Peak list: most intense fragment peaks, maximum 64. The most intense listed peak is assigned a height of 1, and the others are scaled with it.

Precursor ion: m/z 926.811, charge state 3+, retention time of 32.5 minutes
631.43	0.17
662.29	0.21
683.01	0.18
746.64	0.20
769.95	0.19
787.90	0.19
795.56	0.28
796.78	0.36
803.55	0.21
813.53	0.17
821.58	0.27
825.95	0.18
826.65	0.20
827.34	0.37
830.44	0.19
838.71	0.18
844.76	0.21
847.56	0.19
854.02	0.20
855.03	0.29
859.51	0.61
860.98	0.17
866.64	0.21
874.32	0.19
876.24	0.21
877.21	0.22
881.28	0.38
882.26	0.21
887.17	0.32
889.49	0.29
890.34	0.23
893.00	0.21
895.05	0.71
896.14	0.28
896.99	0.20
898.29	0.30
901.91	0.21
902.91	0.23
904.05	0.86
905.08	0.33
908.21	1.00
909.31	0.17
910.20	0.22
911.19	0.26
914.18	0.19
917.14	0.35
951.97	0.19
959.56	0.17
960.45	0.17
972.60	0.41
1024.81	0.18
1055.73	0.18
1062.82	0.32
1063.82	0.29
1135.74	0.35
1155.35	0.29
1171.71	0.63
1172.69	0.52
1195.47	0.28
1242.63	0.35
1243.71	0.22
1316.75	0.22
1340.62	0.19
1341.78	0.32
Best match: LKNIPTVN(deam)ENLENYYLEVNQLEK
Conf.: outside chance, 35%
Other contenders: LKN(deam)IPTVNENLENYYLEVNQLEK, outside chance, 25%; LKNIPTVNENLEN(deam)YYLEVNQLEK, outside chance, 15%; LKNIPTVNEN(deam)LENYYLEVNQLEK, outside chance, 10%
Same sequence; the site is what is uncertain.
Organism: Homo sapiens
Labelled peaks, taking the likeliest candidate: 631.43 is y5; 859.51 is y7; 904.05 is b15^2; 960.45 is b16^2; 972.60 is y8; 1135.74 is y9; 1316.75 is b22^2

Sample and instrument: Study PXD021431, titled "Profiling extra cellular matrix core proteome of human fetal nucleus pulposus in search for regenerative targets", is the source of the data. The sample was sourced from Homo sapiens. The sample: material: nucleus pulposus tissue; extract: total protein (RIPA and 2% SDS), SDS-PAGE pre-fractionated. The proteins had been digested by trypsin. Peptides were fragmented with CID and the spectra were recorded on LTQ Orbitrap Velos. Fragments were measured at unit resolution, so match them within 0.5 m/z.